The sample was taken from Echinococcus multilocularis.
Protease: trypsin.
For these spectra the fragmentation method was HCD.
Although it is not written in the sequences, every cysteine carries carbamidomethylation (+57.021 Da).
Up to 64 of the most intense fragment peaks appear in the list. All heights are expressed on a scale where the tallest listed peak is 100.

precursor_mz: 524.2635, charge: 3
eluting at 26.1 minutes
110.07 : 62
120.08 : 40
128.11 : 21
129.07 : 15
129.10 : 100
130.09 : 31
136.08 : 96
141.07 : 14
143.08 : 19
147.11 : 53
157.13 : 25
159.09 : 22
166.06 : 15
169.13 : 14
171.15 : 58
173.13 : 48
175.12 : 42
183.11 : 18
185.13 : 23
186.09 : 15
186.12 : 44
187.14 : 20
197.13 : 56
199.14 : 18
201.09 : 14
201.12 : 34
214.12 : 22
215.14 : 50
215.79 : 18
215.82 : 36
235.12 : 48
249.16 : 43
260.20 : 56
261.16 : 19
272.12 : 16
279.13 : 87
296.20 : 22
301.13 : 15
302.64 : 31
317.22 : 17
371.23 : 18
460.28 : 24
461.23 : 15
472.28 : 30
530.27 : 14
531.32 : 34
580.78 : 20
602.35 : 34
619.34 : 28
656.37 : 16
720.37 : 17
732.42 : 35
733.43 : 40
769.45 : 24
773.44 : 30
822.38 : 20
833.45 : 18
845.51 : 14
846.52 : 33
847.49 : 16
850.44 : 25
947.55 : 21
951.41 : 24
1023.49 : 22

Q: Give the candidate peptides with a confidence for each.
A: ELAPHYEEAAAELK (almost certain)

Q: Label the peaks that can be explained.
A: H immonium (110.07); y1-H2O (129.10); y1-NH3 (130.09); Y immonium (136.08); y1 (147.11); int. AAA (214.12); a2 (215.14); y2 (260.20); int. EAA (272.12); y3-H2O (371.23); y4 (460.28); b5-H2O (530.27); y5 (531.32); y10^2 (580.78); y6 (602.35); b7-H2O (822.38); b8-H2O (951.41); y9 (1023.49)
Probably mixed in: VTIINSTLGK (2+), giving b2 (201.12); y3 (317.22); y6 (619.34); y7 (732.42); y8 (845.51)